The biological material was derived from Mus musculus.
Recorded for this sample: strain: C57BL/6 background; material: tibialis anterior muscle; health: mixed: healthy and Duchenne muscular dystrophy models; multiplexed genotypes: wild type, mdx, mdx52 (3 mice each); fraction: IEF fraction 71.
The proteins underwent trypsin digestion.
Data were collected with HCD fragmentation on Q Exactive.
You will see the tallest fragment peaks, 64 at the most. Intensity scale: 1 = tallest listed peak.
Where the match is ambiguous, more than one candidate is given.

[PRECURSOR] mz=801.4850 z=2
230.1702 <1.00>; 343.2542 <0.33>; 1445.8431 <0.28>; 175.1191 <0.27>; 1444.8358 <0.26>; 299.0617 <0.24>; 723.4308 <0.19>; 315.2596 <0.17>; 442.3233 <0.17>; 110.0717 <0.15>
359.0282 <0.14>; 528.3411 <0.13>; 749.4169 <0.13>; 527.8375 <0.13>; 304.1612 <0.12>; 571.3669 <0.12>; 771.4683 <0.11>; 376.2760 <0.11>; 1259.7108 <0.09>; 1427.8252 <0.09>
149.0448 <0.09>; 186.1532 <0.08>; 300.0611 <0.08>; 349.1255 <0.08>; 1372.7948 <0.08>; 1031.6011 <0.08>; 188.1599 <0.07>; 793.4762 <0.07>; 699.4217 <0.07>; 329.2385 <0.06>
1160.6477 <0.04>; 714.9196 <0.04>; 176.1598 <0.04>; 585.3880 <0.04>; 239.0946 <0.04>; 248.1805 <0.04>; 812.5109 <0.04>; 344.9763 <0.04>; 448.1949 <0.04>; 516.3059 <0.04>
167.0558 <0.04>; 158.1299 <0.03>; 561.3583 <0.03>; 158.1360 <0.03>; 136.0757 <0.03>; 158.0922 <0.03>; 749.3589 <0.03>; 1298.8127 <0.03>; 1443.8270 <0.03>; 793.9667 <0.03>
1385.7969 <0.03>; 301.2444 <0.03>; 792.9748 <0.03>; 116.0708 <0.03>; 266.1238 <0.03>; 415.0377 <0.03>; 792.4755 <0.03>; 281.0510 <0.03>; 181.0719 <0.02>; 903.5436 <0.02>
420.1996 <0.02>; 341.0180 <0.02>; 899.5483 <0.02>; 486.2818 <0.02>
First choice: (+229.16)-LVEQLK(+229.16)EER
Probability: 99%
Chemical formula: C65[13C]8H126N16[15N]2O21 | Monoisotopic mass: 1600.9554 Da | Mass error: +0.0 ppm | Backbone bonds with an ion: 8 of 8 | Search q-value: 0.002 | Protein: Luc7-like protein 3 (Luc7l3, Q5SUF2) | Organism: Mus musculus | Neutral mass: 1600.955 Da
Fragment ions: y1 +R at 175.1191, y2 +E at 304.1612, y5 +LK(+229.16)E at 903.5436, y6 +Q at 1031.6011, y6++ at 516.3059, y7 +E at 1160.6477, y8 +V at 1259.7108, b1 +(+229.16)-L at 343.2542, b2 +V at 442.3233, b3 +E at 571.3669, b4 +Q at 699.4217, b5 +L at 812.5109, b6++ +K(+229.16) at 585.3880, b7 +E at 1298.8127, y1-NH3 at 158.0922, a1 at 315.2596, p-H2O++ at 792.4755, p-NH3++ at 792.9748, whole tag at 230.1702